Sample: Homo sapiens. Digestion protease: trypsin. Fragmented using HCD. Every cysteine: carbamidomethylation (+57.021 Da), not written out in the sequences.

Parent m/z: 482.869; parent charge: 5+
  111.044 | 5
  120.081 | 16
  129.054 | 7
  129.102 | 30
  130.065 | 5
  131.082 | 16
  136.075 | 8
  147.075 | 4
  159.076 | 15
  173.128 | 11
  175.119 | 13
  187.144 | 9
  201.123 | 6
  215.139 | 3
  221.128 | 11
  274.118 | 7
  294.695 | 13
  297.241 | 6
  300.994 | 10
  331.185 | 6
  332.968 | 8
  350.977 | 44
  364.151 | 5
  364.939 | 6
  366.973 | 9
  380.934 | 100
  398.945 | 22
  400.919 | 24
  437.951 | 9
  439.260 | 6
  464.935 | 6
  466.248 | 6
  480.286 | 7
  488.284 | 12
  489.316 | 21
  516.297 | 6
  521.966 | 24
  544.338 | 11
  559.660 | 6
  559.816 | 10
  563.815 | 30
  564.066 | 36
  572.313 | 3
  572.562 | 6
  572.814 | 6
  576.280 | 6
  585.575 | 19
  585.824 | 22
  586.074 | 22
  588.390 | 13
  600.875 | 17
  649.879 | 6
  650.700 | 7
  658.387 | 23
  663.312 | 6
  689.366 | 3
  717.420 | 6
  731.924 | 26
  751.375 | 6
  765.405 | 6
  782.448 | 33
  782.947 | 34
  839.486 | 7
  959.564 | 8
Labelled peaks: 175.12 (y1+ +R), 489.32 (y4+ +SVK), 294.70 (y5++ +V), 717.42 (y6+ +E), 959.56 (y8+ +NK), 480.29 (y8++), 544.34 (y9++ +K), 600.88 (y10++ +L), 400.92 (y10+++), 658.39 (y11++ +D), 439.26 (y11+++), 731.92 (y12++ +F), 488.28 (y12+++), 782.45 (y13++ +T), 521.97 (y13+++), 559.66 (y14+++ +I), 650.70 (y16+++ +SW), 159.08 (b2+ +AS), 649.88 (y11-NH3++), 131.08 (a2+), 364.15 (TFD internal), 120.08 (immonium F), 782.95 (y13++ isotope)
Interpretation: ASSSKSWITFDLKNKEVSVKR
Chance of being right: 0.99
Alternatives: nothing close
Modifications: none; Molecular formula: C107H176N30O33; Intensity explained: 39%; Backbone bonds with an ion: 13 of 20; Protein: T-cell surface glycoprotein CD4 (CD4, P01730); Residues: 245-265; Species: Homo sapiens; Observed mass: 2409.309 Da; Order not shown by the fragments: A1-S2, S3-K5, S6-W7, N14-K15, S18-K20